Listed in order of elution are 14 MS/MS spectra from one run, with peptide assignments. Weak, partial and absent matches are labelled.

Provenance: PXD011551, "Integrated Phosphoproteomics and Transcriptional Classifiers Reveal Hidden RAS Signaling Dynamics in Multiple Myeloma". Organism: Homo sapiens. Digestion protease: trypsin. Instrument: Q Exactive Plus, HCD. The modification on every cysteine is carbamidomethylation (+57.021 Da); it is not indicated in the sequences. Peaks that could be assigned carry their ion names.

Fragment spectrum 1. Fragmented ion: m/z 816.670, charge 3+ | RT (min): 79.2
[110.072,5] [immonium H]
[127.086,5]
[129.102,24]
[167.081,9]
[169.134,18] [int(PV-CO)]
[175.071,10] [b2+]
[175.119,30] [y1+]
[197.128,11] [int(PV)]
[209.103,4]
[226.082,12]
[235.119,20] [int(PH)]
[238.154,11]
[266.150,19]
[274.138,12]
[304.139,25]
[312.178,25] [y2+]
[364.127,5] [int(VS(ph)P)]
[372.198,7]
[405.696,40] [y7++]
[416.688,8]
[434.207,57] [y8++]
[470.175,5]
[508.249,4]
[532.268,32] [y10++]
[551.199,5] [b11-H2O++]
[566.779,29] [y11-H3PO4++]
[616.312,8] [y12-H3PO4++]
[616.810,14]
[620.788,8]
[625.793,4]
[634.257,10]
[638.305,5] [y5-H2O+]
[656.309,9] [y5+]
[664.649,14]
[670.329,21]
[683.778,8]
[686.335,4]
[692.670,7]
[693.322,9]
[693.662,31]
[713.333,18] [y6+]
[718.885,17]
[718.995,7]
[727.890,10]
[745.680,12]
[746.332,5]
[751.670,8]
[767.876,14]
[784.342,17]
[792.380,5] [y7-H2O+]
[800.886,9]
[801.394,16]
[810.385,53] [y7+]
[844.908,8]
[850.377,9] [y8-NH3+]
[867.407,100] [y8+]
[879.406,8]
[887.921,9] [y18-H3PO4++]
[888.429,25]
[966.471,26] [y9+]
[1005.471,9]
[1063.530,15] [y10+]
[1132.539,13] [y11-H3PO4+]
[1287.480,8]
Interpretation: SSS(ph)PHSSPGNTVS(ph)PVGPGSQEHR - 80%; SSSPHSS(ph)PGNTVS(ph)PVGPGSQEHR - 10%
Protein match: PR domain zinc finger protein 1 (PRDM1, O75626) | Species: Homo sapiens

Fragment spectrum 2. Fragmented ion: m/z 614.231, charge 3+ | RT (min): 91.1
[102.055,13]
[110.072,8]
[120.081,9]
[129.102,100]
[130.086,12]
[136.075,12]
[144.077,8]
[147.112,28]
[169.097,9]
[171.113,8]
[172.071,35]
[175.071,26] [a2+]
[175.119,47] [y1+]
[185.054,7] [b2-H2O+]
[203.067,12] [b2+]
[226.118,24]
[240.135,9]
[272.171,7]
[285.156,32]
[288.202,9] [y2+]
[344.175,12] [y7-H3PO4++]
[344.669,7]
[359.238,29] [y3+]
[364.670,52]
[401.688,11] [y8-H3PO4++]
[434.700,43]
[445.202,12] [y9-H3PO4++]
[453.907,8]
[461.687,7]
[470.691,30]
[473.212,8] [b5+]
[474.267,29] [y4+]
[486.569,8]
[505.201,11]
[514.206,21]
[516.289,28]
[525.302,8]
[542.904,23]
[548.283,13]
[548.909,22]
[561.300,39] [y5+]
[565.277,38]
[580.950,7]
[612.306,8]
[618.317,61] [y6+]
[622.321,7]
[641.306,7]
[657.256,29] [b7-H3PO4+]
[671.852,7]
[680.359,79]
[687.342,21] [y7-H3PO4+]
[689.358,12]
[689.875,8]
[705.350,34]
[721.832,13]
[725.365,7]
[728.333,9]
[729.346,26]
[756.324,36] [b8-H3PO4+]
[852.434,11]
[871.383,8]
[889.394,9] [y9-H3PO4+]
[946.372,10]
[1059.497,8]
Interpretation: DSGRGDS(ph)VSDS(ph)GSDALR - 70%; DSGRGDS(ph)VS(ph)DSGSDALR - 25%
Protein match: Programmed cell death protein 4 (PDCD4, Q53EL6) | Species: Homo sapiens

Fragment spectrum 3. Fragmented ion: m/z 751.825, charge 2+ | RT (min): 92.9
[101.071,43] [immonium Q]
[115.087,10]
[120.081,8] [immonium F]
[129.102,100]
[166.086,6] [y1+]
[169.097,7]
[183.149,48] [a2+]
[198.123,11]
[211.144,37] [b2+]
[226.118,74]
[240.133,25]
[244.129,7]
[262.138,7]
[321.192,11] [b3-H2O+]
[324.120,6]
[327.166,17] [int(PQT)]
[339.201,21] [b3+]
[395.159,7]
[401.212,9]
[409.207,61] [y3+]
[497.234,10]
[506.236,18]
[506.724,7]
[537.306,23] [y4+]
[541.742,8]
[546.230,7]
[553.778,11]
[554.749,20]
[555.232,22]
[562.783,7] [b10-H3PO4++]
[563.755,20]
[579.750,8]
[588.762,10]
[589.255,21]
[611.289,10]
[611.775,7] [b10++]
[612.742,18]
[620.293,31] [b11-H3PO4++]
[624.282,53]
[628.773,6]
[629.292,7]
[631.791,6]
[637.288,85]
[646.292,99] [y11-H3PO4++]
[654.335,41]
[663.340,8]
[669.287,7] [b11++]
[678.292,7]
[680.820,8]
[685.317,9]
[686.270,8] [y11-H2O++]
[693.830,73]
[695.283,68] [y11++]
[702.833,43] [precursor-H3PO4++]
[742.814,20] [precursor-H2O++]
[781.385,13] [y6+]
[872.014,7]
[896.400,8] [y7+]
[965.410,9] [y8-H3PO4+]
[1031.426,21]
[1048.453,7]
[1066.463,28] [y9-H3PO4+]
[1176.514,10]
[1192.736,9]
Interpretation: LPQTS(ph)DDEKKDF - 75%; LPQT(ph)SDDEKKDF - 25%
Protein match: SRA stem-loop-interacting RNA-binding protein, mitochondrial (SLIRP, Q9GZT3) | Species: Homo sapiens

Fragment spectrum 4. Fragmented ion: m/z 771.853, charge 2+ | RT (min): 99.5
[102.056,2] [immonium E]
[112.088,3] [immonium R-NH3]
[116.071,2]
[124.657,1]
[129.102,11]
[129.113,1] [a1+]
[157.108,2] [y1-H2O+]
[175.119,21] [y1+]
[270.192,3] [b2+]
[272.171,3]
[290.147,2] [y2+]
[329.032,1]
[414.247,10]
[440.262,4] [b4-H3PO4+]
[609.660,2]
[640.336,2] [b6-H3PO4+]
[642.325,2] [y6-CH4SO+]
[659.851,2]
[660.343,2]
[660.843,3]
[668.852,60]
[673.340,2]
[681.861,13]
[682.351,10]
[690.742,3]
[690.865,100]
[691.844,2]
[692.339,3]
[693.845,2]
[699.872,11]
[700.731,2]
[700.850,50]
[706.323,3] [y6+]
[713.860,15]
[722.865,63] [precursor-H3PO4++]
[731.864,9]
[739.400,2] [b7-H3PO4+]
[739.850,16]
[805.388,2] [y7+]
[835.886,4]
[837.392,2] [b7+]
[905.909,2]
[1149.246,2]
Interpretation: RLTS(ph)AEVPM(ox)ATDR - 70%; RLT(ph)SAEVPM(ox)ATDR - 30%
Protein match: Rho family-interacting cell polarization regulator 2 (RIPOR2, Q9Y4F9) | Species: Homo sapiens

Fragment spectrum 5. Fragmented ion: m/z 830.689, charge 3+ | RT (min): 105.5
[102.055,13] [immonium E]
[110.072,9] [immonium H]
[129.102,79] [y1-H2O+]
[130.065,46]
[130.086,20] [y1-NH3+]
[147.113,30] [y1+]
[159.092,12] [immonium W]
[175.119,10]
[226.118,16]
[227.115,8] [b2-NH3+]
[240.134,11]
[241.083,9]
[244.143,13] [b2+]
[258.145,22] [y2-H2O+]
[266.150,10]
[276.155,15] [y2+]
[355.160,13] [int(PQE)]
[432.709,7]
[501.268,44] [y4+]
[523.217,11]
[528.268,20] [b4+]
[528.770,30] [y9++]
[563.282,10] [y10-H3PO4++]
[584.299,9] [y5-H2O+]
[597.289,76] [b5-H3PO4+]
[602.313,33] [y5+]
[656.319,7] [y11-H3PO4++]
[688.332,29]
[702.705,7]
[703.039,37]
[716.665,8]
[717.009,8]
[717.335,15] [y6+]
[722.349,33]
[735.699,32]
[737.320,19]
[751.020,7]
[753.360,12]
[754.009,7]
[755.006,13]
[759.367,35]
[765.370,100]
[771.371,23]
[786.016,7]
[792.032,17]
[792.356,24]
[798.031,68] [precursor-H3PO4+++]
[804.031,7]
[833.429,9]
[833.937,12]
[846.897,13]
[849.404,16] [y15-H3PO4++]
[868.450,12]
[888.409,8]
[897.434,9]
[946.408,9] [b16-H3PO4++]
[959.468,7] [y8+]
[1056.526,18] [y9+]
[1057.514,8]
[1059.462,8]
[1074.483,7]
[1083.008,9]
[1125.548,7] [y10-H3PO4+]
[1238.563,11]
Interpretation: SRFHS(ph)PSTTWS(ph)PNKDTPQEK - 98%
Calculated mass: 2489.0414 Da | Intensity explained: 48% | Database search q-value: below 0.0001 | Protein match: Protein SCAF11 (SCAF11, Q99590) | Species: Homo sapiens

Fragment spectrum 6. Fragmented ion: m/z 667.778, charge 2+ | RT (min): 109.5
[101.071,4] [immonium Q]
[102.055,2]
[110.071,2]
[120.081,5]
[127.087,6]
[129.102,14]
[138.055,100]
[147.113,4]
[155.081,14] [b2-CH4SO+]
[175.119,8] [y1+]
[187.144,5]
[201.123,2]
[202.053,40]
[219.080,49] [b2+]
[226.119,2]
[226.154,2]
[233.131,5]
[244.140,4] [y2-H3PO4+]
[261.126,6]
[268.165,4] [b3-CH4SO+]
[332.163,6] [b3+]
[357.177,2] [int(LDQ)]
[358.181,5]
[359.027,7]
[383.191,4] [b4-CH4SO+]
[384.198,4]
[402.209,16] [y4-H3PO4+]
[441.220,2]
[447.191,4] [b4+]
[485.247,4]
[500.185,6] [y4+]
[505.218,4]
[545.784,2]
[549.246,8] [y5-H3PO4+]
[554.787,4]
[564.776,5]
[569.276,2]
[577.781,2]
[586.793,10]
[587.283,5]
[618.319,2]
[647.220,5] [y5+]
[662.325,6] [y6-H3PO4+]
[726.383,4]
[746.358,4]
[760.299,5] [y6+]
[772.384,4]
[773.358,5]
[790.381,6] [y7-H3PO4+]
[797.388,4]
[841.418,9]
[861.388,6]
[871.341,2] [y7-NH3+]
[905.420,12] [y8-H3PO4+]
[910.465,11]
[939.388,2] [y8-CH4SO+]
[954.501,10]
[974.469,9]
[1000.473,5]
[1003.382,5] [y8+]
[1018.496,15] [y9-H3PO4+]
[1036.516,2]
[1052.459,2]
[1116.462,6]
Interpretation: AM(ox)LDQLM(ox)GTS(ph)R - 95%
Calculated mass: 1333.5407 Da | Intensity explained: 36% | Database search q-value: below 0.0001 | Protein match: Putative RNA-binding protein Luc7-like 2 (LUC7L2, Q9Y383) | Species: Homo sapiens

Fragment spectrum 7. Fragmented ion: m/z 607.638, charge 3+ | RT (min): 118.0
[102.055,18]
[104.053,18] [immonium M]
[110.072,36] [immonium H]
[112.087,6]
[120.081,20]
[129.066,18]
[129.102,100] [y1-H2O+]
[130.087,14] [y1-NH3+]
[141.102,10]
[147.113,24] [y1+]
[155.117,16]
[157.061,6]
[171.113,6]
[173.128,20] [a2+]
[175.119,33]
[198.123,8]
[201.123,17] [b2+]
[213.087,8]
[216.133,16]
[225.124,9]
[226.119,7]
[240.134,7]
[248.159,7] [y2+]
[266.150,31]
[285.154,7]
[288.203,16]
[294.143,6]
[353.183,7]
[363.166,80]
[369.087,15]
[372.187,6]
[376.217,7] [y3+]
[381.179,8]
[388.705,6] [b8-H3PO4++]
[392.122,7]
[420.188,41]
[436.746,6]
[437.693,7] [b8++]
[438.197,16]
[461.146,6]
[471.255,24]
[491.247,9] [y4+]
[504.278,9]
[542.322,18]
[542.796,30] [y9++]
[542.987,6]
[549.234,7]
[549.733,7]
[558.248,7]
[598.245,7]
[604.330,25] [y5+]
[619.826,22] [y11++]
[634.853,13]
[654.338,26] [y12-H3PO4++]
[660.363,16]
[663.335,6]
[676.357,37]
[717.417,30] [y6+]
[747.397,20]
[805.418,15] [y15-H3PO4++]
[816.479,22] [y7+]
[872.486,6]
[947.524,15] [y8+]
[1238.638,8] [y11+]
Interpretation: ISSKS(ph)PGHMVILDQTK - 90%; ISS(ph)KSPGHMVILDQTK - 5%
Calculated mass: 1819.8903 Da | Intensity explained: 43% | Protein match: SAFB-like transcription modulator (SLTM, Q9NWH9) | Species: Homo sapiens

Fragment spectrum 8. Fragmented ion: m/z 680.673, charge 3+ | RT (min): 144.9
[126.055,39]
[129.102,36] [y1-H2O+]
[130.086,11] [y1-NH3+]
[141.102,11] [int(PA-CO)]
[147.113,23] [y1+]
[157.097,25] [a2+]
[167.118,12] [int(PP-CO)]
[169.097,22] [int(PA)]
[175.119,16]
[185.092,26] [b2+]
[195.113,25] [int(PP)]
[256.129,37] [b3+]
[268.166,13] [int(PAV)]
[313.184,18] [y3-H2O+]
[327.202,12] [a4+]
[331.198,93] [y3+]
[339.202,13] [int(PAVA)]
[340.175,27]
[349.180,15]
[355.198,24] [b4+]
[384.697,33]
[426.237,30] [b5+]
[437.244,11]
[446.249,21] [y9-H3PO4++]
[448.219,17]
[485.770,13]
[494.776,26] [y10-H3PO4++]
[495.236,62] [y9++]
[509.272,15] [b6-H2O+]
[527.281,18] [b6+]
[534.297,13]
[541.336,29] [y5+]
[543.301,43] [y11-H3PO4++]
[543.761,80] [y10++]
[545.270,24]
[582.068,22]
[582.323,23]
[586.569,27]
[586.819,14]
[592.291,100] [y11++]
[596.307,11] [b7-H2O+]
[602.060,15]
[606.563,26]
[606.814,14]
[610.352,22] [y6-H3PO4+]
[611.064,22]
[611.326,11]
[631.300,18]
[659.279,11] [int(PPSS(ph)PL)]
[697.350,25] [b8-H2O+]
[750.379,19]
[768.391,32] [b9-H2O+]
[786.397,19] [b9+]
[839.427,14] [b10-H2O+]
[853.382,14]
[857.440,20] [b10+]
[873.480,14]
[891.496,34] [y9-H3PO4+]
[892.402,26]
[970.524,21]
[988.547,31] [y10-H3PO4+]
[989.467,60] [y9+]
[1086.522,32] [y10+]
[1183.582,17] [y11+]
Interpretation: SPAVATSTAAPPPPSS(ph)PLPSK - 95%; SPAVATSTAAPPPPS(ph)SPLPSK - 5%
Calculated mass: 2038.9976 Da | Intensity explained: 70% | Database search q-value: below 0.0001 | Protein match: Ubiquitin-associated protein 2-like (UBAP2L, Q14157) | Species: Homo sapiens

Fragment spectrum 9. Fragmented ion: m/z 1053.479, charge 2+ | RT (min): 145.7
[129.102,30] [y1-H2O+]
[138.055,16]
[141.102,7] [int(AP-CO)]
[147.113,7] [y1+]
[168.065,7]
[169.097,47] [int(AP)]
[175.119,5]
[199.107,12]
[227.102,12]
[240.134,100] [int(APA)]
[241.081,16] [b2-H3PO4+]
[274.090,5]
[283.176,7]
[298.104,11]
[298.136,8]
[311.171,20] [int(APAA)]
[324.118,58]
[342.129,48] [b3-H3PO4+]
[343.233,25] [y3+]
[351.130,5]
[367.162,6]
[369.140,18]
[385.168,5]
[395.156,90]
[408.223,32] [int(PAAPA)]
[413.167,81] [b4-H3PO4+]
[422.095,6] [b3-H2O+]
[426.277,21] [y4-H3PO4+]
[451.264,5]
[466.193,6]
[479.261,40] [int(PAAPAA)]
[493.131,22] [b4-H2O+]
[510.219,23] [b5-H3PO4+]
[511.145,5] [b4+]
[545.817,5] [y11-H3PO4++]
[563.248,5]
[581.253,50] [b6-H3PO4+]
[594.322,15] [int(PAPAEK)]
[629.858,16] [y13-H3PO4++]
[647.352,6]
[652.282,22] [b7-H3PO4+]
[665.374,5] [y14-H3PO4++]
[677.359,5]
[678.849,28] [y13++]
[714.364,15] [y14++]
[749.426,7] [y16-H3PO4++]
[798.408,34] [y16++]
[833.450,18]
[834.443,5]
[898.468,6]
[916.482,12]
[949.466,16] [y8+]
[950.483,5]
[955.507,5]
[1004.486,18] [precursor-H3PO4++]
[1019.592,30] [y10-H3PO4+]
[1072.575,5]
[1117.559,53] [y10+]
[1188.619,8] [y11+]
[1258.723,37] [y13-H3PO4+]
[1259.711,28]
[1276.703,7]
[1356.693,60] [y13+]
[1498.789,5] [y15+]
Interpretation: (ac)-S(ph)ETAPAAPAAPAPAEKT(ph)PVK - 95%
Calculated mass: 2104.9483 Da | Intensity explained: 71% | Protein match: Histone H1.4 (H1-4, P10412) | Species: Homo sapiens

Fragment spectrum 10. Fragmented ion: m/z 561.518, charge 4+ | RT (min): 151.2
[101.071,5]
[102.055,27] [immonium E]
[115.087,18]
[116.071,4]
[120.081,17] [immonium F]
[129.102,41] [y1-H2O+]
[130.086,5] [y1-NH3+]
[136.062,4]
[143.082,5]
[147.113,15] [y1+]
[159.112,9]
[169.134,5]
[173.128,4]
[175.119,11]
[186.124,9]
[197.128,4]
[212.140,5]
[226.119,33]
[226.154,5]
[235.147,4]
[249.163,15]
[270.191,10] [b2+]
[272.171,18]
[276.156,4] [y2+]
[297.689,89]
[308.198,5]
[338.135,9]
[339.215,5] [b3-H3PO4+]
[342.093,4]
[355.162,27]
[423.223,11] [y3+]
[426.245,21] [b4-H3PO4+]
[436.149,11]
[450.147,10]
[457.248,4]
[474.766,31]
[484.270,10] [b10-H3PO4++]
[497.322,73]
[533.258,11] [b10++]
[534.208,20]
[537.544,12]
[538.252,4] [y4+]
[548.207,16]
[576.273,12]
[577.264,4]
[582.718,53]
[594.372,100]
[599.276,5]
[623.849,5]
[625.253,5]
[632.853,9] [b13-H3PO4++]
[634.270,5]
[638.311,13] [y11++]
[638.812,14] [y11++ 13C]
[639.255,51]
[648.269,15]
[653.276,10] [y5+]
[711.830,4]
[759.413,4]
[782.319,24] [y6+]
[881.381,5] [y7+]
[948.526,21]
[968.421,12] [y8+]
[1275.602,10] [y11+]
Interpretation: RLS(ph)SASTGKPPLSVEDDFEK - 40%; RLSSAS(ph)TGKPPLSVEDDFEK - 25%; RLSS(ph)ASTGKPPLSVEDDFEK - 20%; RLSSAST(ph)GKPPLSVEDDFEK - 10%

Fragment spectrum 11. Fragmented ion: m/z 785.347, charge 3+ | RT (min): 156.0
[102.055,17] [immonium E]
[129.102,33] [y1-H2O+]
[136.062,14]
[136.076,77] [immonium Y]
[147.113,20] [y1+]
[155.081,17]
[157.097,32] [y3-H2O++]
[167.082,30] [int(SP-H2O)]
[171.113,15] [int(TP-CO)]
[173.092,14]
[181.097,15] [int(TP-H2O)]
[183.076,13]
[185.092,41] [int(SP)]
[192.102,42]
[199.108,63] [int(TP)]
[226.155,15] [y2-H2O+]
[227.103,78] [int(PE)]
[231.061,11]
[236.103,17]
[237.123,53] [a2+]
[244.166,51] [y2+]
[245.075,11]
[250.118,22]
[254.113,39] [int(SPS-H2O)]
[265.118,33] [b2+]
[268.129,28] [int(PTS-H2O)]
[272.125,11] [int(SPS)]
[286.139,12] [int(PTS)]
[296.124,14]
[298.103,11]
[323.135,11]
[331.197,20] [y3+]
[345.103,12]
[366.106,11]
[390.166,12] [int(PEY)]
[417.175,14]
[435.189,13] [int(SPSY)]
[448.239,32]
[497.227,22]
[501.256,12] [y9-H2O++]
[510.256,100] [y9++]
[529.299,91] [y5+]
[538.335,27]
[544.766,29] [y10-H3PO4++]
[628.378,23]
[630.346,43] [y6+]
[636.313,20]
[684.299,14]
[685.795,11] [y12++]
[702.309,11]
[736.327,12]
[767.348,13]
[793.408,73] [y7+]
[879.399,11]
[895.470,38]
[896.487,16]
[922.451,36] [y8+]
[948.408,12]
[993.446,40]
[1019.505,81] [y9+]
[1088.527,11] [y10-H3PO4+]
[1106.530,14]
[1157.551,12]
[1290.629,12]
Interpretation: YTPTSPSYSPSS(ph)PEYTPTSPK - 30%; YTPTSPSYS(ph)PSSPEYTPTSPK - 30%; YTPTS(ph)PSYSPSSPEYTPTSPK - 20%; YTPTSPS(ph)YSPSSPEYTPTSPK - 10%
Protein match: DNA-directed RNA polymerase II subunit RPB1 (POLR2A, P24928) | Species: Homo sapiens

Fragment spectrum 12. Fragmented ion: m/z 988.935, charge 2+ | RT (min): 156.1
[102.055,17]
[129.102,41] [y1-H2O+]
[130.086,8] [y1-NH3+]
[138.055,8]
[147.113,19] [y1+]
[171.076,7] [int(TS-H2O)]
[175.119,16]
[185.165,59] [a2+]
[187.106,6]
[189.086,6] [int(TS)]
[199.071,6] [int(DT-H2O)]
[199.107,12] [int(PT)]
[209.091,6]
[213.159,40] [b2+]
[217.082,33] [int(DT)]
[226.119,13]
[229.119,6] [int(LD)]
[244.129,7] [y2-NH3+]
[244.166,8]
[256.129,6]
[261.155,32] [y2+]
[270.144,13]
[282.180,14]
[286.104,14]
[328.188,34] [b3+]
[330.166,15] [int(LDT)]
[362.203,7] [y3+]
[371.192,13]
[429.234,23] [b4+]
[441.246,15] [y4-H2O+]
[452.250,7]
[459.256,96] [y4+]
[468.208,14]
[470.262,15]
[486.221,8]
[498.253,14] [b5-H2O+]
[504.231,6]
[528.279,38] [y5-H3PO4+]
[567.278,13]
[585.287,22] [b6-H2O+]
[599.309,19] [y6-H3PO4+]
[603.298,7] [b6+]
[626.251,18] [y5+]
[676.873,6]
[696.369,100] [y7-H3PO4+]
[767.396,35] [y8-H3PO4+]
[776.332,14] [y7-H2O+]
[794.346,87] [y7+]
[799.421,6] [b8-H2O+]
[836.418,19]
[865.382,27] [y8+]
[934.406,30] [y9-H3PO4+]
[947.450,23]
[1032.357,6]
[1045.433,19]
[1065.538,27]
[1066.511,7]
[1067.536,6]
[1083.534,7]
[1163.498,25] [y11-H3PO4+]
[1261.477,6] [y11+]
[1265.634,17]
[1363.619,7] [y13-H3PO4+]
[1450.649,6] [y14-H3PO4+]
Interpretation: VLDTSSLTQS(ph)APAS(ph)PTNK - 75%; VLDTSSLT(ph)QSAPAS(ph)PTNK - 20%
Protein match: Regulatory-associated protein of mTOR (RPTOR, Q8N122) | Species: Homo sapiens

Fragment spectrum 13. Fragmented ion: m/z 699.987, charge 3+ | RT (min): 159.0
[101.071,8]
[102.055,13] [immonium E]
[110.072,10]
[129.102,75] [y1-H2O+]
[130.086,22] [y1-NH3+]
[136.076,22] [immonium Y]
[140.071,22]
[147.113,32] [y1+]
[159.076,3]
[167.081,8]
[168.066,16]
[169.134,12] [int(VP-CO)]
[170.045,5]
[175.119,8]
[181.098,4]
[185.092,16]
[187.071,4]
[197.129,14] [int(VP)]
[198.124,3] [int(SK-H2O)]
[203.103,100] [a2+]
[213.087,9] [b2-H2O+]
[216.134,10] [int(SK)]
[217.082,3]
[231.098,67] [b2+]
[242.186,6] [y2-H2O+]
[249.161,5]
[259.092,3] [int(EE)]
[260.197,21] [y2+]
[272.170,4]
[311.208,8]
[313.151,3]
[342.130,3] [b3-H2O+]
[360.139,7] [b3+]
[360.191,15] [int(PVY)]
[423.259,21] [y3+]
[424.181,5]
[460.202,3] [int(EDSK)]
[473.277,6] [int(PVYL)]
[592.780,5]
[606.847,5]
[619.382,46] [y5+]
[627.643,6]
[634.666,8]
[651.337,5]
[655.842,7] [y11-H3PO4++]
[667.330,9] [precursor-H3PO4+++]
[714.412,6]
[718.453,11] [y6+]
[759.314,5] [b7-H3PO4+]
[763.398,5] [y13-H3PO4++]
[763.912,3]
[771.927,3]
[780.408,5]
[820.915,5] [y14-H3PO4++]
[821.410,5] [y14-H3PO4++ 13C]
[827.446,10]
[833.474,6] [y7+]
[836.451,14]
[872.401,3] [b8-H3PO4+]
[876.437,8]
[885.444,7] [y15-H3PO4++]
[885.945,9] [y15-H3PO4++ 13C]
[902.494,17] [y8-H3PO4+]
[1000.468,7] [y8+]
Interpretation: TEEDSKS(ph)IKS(ph)DVPVYLK - 95%; TEEDS(ph)KSIKS(ph)DVPVYLK - 5%
Calculated mass: 2096.9320 Da | Intensity explained: 74% | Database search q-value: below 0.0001 | Protein match: Centrosomal protein of 170 kDa (CEP170, Q5SW79) | Species: Homo sapiens

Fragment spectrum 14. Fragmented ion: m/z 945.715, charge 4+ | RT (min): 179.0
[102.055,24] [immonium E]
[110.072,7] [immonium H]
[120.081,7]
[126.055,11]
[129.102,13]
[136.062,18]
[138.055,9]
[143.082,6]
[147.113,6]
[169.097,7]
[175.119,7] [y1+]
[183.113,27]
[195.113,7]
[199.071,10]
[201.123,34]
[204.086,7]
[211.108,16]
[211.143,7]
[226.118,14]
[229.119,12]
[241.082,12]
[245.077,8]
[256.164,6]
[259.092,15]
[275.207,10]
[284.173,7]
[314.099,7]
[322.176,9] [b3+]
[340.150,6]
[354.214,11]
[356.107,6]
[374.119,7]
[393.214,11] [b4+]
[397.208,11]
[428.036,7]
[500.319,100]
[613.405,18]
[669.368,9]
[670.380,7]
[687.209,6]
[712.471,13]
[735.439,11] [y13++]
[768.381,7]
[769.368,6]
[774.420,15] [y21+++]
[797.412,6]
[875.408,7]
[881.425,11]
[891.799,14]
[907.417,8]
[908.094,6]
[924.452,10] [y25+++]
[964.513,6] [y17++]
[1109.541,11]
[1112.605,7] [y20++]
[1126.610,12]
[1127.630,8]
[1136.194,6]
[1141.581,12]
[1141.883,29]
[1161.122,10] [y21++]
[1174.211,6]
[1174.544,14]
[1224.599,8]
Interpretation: (pyro)-QLPALDGSLMGPES(ph)PPAQEEEAPVSPHKKPAPQKR - 50%; (pyro)-QLPALDGS(ph)LMGPESPPAQEEEAPVSPHKKPAPQKR - 10%; other - 40%